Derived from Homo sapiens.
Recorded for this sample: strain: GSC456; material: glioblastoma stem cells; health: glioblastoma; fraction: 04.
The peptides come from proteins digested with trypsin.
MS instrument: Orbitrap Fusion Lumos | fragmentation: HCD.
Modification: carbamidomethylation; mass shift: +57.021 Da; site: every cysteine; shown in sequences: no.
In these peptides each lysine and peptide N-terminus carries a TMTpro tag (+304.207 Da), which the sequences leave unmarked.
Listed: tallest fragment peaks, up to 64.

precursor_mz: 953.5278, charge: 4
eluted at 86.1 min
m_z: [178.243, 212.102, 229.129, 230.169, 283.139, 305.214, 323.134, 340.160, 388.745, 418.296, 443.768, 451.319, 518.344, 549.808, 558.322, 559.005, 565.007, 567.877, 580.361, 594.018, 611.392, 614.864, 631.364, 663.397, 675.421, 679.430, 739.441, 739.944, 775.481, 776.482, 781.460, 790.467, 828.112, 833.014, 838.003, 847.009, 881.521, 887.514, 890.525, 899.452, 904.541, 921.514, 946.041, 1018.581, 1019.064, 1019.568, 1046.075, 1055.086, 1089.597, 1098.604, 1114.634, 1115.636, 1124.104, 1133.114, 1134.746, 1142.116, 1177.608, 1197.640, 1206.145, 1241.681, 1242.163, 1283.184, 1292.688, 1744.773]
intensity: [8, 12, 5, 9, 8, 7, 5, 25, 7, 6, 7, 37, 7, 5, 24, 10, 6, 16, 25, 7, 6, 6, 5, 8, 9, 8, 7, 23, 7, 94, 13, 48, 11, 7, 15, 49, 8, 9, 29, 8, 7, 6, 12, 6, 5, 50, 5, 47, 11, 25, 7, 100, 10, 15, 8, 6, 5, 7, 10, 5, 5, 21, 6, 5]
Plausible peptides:
1. LKGQVSQETLSEEASSQATLPNQPVEK: very high, 99%
Elemental formula: C146[13C]21H279N37[15N]6O56
Calculated monoisotopic mass: 3810.0832 Da
Precursor mass error: -0.3 ppm
Explained intensity: 83%
Backbone bonds with an ion: 22 of 26
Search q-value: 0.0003
From protein: Fanconi anemia group I protein (FANCI, Q9NVI1)
Position in protein: 1106-1132
Measured neutral mass: 3810.082 Da
Order taken from the database: K2-Q4, A18-T19
Peak assignments:
451.319 → y1
580.361 → y2
679.430 → y3
776.482 → y4
388.745 → y4++
904.541 → y5
1018.581 → y6
1115.636 → y7
558.322 → y7++
614.864 → y8++
418.296 → b1
518.344 → b4++
1134.746 → b5
567.877 → b5++
611.392 → b6++
675.421 → b7++
739.944 → b8++
790.467 → b9++
847.009 → b10++
890.525 → b11++
1019.568 → b13++
1055.086 → b14++
1098.604 → b15++
1142.116 → b16++
1206.145 → b17++
887.514 → y5-NH3
443.768 → y5-H2O++
549.808 → y7-NH3++
781.460 → b9-H2O++
838.003 → b10-H2O++
881.521 → b11-H2O++
946.041 → b12-H2O++
1046.075 → b14-H2O++
1089.597 → b15-H2O++
1133.114 → b16-H2O++
1197.640 → b17-NH3++
1283.184 → b19-H2O++
212.102 → internal PN
340.160 → internal PNQ
305.214 → whole tag